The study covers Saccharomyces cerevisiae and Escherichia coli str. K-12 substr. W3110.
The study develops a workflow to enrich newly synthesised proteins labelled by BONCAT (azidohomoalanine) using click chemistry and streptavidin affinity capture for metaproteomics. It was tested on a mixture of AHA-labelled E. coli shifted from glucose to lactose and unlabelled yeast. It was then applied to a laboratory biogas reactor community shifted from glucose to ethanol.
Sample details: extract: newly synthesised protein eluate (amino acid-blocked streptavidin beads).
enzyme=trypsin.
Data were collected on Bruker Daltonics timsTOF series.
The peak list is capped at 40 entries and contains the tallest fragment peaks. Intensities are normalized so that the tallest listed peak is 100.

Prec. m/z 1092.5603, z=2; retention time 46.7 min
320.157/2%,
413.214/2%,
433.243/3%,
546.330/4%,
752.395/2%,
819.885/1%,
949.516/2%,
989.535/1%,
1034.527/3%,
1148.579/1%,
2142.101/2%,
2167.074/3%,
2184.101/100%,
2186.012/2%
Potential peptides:
1. [Carbamyl]-YLLLQQFSNPANPEIHEK | high
Intensity explained: 94% | Backbone bonds with an ion: 9 of 17 | Protein match: Cysteine synthase A (cysK, P0ABK6) | Protein positions: 138-155 | Taxon: Escherichia coli | Precursor neutral mass: 2183.106 Da
Peak annotations: 320.16 = b2+, 413.21 = y3+, 433.24 = b3+, 546.33 = b4+, 752.40 = y6+, 819.89 = y14++, 949.52 = b7+, 989.54 = y17++, 1034.53 = y9+, 1148.58 = y10+, 2184.10 = precursor+